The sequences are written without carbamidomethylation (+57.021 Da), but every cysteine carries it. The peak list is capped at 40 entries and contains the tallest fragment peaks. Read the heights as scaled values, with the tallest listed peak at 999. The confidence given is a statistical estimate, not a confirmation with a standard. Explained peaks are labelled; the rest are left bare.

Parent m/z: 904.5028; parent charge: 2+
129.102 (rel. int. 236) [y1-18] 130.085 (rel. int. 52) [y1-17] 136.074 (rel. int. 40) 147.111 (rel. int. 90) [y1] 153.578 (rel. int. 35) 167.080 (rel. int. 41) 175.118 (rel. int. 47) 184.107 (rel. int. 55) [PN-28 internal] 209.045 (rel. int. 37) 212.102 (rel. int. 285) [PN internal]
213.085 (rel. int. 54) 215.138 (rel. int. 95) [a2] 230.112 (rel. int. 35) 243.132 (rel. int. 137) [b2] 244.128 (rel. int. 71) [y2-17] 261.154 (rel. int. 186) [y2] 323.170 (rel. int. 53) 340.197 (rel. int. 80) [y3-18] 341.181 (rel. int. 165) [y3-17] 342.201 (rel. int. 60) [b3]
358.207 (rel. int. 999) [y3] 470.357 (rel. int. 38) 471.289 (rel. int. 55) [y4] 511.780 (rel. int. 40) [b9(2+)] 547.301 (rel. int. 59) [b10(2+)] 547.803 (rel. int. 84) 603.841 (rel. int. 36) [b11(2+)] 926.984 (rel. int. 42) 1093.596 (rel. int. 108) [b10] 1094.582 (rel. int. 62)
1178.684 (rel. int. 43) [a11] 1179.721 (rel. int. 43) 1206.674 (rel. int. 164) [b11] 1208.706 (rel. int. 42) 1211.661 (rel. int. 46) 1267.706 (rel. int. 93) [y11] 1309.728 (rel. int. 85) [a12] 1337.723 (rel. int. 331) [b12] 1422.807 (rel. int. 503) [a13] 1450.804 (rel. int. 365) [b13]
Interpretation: ELVAQPIRDAIMIPNK (very high)
Elemental formula: C80H138N22O23S
Monoisotopic mass: 1807.0026 Da
Mass error: -6.4 ppm
Bond coverage: 10 of 15
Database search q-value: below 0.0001
From protein: Polyribonucleotide nucleotidyltransferase (pnp, A0A0K2GJQ2)
Protein positions: 246-261
Protein's organism: Nitrospira moscoviensis

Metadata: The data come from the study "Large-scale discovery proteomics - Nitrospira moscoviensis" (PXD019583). The sample material stems from Nitrospira moscoviensis. Conditions of this sample: run type: fraction series; strain: M-1; genome: NZ_CP011801.1; material: cells; medium: NOB mineral salts medium with nitrite; setting: membrane bioreactor, steady state; extract: soluble protein fraction, high pH reversed-phase fractionated; fraction: high pH fraction 6. Proteolytic enzyme: trypsin. Spectrometer: Q Exactive.